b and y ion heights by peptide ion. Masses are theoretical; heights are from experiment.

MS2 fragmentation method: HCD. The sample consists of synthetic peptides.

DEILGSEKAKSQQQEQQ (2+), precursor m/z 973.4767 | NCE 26
147.0764   200 <y1>
245.0768   420 <b2>
275.1350   220 <y2>
358.1609   609 <b3>
471.2449   190 <b4>
528.2664   70 <b5>
532.2361   180 <y4>
615.2985   90 <b6>
660.2947   120 <y5>
738.3578   270 <y13(2+)>
771.8915   100 <b14(2+)>
794.8999   430 <y14(2+)>
836.4128   270 <b15(2+)>
851.4420   310 <y15(2+)>
875.3854   170 <y7>
900.4421   999 <b16(2+)>
915.9633   360 <y16(2+)>
943.4731   150 <b9>
1003.4803   170 <y8>
1071.5681   350 <b10>
1074.5175   270 <y9>
1158.6001   120 <b11>
1202.6124   140 <y10>
1286.6587   110 <b12>
1414.7173   170 <b13>
1475.7085   150 <y13>

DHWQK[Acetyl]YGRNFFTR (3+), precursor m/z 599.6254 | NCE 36
175.1190   110 <y1>
253.0931   549 <b2>
276.1666   10 <y2>
423.2350   30 <y3>
439.1725   70 <b3>
449.2381   30 <y7(2+)>
530.7698   60 <y8(2+)>
570.3035   30 <y4>
615.8226   150 <y9(2+)>
679.8518   390 <y10(2+)>
684.3464   50 <y5>
772.8915   999 <y11(2+)>

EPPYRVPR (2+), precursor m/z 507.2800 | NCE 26
272.1717   10 <y2>
394.2323   20 <y6(2+)>
442.7587   999 <y7(2+)>
787.4573   10 <y6>